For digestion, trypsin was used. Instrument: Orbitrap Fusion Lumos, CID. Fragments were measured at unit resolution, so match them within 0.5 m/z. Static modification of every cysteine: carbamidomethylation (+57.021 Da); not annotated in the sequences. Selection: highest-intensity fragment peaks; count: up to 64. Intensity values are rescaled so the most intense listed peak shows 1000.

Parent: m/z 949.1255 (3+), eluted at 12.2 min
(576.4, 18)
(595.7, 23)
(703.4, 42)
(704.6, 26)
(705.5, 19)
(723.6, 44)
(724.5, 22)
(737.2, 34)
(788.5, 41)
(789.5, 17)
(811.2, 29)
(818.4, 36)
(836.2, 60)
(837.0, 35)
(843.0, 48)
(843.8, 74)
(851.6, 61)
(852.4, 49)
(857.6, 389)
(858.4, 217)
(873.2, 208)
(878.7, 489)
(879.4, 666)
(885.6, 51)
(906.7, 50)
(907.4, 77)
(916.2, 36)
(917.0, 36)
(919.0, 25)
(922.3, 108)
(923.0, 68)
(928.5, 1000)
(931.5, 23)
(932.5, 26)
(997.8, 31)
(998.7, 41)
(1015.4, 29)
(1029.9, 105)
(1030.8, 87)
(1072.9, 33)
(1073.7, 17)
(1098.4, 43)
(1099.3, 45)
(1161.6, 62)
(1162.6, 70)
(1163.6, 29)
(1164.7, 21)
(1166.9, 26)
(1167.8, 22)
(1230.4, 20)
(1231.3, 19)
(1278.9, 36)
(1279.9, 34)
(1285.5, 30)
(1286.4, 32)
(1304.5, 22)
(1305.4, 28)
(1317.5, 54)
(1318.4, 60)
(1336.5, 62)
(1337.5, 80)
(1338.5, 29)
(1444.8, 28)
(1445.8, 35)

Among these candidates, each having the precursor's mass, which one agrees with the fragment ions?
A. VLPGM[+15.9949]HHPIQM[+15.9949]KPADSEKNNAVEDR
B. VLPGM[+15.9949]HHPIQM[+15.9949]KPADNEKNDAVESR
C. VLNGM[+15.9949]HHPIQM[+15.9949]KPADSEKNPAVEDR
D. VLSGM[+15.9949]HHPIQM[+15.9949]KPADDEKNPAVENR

The answer is A, VLPGM[+15.9949]HHPIQM[+15.9949]KPADSEKNNAVEDR.

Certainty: 0.95
Annotated peaks: y6 at 703.4, b7 at 788.5, b7 13C at 789.5, b15²⁺ at 843.0, y23³⁺ at 878.7, b8 at 885.6, y8-NH3 at 928.5, y18²⁺ at 1029.9, y10 at 1161.6, y13 at 1444.8